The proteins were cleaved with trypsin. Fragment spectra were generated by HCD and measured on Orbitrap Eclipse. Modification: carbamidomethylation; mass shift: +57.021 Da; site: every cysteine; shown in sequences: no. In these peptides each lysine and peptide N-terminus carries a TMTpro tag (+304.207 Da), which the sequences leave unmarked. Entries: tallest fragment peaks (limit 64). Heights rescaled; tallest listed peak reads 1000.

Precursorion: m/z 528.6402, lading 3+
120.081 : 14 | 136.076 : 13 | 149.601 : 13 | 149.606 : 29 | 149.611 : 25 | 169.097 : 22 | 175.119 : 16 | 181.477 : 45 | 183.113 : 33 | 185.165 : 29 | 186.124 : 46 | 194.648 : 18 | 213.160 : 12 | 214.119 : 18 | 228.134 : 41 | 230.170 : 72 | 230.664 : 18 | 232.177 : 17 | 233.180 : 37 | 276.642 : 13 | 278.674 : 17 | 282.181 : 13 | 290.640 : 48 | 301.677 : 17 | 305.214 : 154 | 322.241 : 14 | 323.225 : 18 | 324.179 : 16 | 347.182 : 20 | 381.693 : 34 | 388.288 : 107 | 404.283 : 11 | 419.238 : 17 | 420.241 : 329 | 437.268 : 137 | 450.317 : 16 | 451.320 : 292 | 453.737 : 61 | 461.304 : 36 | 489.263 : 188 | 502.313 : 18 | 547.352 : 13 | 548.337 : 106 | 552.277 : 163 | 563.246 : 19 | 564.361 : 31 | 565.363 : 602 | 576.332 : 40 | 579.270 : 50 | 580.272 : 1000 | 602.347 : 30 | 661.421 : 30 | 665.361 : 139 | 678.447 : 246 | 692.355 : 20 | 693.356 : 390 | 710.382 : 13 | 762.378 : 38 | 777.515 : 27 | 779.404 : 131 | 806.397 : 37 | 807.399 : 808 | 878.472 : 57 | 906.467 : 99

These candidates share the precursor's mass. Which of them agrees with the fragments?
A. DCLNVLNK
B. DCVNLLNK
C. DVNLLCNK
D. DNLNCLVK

A. Matching the b and y ions to the spectrum gives 9 for A, 6 for B, 3 for C and 2 for D.

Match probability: 99%
Identified fragments:
b2: 580.27
b4: 807.40
y2: 565.36
b3: 693.36
b1: 420.24
y1: 451.32
y3: 678.45
a2: 552.28
cleaved tag: 305.21
a3: 665.36
a4: 779.40
y2-NH3: 548.34
b5: 906.47
a5: 878.47
int NV-CO: 186.12
int LN: 228.13
y3-NH3: 661.42
int VL-CO: 185.17
y4: 777.52
int NV: 214.12
y2-H2O: 547.35
int VL: 213.16